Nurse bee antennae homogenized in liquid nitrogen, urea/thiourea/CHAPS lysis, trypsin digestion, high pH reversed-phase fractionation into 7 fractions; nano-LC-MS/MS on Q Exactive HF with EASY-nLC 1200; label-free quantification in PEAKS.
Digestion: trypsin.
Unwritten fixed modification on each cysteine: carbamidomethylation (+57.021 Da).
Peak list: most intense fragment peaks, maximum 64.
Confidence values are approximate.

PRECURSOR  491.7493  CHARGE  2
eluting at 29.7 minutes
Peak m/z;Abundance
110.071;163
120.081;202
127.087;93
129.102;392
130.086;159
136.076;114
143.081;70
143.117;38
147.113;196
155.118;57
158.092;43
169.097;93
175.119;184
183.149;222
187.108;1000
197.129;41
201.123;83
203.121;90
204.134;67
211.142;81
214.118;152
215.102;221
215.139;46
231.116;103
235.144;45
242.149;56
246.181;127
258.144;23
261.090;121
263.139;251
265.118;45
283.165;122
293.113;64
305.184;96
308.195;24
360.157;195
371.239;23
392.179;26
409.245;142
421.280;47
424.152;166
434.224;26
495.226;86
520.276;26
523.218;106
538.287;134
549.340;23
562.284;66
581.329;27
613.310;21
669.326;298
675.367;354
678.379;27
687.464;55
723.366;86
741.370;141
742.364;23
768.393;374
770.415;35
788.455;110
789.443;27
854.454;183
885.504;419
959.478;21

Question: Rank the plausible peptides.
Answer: DVVMEYVK, almost certain, 99%

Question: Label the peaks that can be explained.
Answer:
187.108	a2
129.102	y1-H2O
768.393	y6
669.326	y5
215.102	b2
147.113	y1
360.157	internal-VME
424.152	internal-MEY
130.086	y1-NH3
409.245	y3
538.287	y4
246.181	y2
136.076	immonium Y
523.218	internal-VMEY
392.179	internal-EYV
520.276	y4-H2O

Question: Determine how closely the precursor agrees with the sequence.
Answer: Theoretical m/z 491.7493; mass error -0.1 ppm.

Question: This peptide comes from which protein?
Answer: 40S ribosomal protein S12 (LOC552266, A0A7M7GNL4), residues 129 to 136.

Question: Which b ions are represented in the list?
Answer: b2.

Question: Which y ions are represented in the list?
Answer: y1, y2, y3, y4, y5 and y6.